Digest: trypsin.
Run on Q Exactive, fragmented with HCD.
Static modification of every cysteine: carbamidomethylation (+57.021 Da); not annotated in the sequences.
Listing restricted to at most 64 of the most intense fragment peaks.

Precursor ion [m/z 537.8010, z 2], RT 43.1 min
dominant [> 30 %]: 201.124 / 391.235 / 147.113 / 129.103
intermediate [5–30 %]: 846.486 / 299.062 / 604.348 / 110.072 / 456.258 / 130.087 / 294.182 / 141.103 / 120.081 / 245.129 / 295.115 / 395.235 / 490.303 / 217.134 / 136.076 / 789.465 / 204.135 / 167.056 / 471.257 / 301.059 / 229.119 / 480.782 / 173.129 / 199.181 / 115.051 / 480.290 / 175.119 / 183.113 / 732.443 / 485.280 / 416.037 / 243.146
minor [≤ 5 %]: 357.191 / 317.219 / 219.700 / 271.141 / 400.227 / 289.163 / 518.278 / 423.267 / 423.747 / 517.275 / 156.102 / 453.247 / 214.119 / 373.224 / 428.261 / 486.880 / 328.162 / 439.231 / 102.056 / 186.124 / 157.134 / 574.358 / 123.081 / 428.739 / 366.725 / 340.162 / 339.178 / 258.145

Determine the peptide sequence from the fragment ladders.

The neutral mass calculated from the precursor m/z 537.8010 and charge 2+ is 1073.587 Da.

Series: y; read from: C-terminus; start: water plus a proton (19.018):
y1 147.113: +128.095 = K
y2 294.182: +147.069 = F
y3 391.235: +97.053 = P
y4 490.303: +99.068 = V
y5 604.348: +114.045 = N
y? 846.486: +242.138 = a gap (could be E + L/I, or K + N, in either order)
From the last y ion to the intact peptide (MH+): 228.11 = a gap (could be D + L/I, or E + V, or M + P, in either order)

b ladder, starting at 1.007 for a proton, read from the N-terminus:
b2 229.119: +228.112 = a gap (could be D + L/I, or E + V, or M + P, in either order)
b? 471.257: +242.138 = a gap (could be E + L/I, or K + N, in either order)

Partial sequence: <228.112><242.138>NVPFK.

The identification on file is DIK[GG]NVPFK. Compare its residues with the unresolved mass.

228.112 = DI (calculated 228.111)
242.138 = K[GG] (calculated 242.138)
Whole peptide: calculated 1073.587 Da, measured 1073.587.

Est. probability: 99%
Annotation: 147.113: y1, 294.182: y2, 391.235: y3, 490.303: y4, 604.348: y5, 846.486: y6, 423.747: y6^2, 480.290: y7^2, 229.119: b2, 471.257: b3, 129.103: y1-H2O, 130.087: y1-NH3, 373.224: y3-H2O, 453.247: b3-H2O, 201.124: a2, 186.124: internal NV-CO, 214.119: internal NV, 217.134: internal PF-CO, 245.129: internal PF, 357.191: internal K[GG]N, 456.258: internal K[GG]NV, 120.081: Imm-F